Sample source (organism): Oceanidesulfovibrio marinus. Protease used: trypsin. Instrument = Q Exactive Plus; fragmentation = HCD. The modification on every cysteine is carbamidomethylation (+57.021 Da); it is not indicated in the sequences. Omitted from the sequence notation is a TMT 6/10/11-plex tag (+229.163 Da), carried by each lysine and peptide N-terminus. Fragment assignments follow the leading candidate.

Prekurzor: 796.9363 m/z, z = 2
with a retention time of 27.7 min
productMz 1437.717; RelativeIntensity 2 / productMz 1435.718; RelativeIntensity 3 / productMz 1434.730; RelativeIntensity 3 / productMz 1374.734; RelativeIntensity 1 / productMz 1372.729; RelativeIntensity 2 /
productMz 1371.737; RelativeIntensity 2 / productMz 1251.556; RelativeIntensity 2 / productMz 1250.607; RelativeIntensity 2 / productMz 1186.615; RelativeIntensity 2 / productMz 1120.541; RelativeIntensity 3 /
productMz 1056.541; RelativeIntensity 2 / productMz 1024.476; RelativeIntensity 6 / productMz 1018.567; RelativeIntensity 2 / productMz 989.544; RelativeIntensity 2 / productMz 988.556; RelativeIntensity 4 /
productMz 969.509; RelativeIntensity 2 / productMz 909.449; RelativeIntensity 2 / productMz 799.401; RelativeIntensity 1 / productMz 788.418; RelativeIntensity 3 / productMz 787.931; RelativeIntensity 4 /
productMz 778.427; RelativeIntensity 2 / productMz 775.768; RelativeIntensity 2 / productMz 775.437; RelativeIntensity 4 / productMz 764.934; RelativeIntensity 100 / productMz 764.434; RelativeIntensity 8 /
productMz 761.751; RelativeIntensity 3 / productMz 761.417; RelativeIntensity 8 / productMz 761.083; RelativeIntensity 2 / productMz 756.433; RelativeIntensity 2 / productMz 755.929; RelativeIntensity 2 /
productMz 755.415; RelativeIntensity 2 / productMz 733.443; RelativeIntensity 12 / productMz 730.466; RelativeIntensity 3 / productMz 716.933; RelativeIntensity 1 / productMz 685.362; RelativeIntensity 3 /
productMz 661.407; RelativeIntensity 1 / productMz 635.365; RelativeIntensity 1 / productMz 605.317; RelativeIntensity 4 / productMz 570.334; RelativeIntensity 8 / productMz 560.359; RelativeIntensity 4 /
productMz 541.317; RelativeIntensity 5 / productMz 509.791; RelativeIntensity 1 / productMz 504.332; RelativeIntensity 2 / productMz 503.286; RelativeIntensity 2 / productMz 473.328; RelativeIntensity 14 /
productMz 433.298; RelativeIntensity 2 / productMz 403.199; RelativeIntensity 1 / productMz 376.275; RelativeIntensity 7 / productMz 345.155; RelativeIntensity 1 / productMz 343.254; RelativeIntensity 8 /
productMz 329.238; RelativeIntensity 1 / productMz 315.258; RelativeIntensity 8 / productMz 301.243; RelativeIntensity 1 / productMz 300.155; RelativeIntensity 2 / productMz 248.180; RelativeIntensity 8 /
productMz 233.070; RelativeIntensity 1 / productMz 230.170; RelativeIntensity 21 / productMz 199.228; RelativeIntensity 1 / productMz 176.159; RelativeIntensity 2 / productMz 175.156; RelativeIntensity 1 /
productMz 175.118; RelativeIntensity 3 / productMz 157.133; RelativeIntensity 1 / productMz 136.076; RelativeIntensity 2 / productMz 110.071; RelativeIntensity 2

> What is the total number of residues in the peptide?
The peptide has 10 residues.

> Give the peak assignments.
230.17  tag ion
315.26  a1
343.25  b1
376.28  y1
473.33  y2
541.32  b3-CH4SO
560.36  y3
605.32  b3
730.47  y5
764.93  parent-CH4SO^2
787.93  parent-H2O^2
788.42  parent-NH3^2
799.40  b5-CH4SO
969.51  b7-CH4SO
988.56  y7
1056.54  b8-CH4SO
1120.54  b8
1186.62  y9-CH4SO
1250.61  y9

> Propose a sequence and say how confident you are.
IM(+15.99)DEEGLSPK, 99%
Probable co-eluting peptide: LSNSYDDLGPAGR/2 at m/z 797.41, with y1 175.12, y6 570.33, y7 685.36, b6 909.45, b7 1024.48, y12 1251.56